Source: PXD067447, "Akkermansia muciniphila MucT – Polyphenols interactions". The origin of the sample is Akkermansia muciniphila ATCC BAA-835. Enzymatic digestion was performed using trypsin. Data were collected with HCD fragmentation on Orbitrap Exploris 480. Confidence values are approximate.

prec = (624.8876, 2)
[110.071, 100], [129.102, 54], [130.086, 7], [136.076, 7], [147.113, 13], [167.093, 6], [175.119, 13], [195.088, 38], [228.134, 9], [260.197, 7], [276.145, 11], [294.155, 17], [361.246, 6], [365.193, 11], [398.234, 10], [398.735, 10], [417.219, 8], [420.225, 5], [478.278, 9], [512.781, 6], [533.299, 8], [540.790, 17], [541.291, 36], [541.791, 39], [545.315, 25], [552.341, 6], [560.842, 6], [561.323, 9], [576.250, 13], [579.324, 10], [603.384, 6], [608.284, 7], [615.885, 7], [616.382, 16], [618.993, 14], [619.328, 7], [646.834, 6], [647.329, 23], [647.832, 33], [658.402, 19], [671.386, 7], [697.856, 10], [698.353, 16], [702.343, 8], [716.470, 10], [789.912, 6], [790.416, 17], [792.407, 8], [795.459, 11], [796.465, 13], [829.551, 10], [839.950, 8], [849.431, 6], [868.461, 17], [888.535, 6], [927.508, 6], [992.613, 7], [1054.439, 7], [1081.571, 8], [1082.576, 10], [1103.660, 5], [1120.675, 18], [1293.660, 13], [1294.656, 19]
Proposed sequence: KGAYLLNKTLK
Estimated probability: 99%
Mods: none
Monoisotopic mass: 1247.7602 Da
Error: +0.4 ppm
Explained intensity: 21%
Bonds covered: 8 of 10
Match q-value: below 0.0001
Protein: Large ribosomal subunit protein uL22 (rplV, B2UMT4)
Location: 42-52
Neutral mass: 1247.761 Da
Peak labels: 147.113 y1+ +K, 260.197 y2+ +L, 361.246 y3+ +T, 603.384 y5+ +NK, 716.470 y6+ +L, 829.551 y7+ +L, 992.613 y8+ +Y, 1120.675 y10+ +GA, 560.842 y10++, 420.225 b4+, 888.535 b8+, 129.102 y1-H2O+, 130.086 y1-NH3+, 1103.660 y10-NH3+, 615.885 p-H2O++, 616.382 p-NH3++, 136.076 imm(Y)
Probably co-isolated: HGVALTPDGPMHIKNQR [z=3] - 175.119 y1+, 195.088 b2+, 294.155 b3+, 365.193 b4+, 417.219 y3+, 478.278 b5+, 545.315 y4+, 579.324 b6+, 658.402 y5+, 795.459 y6+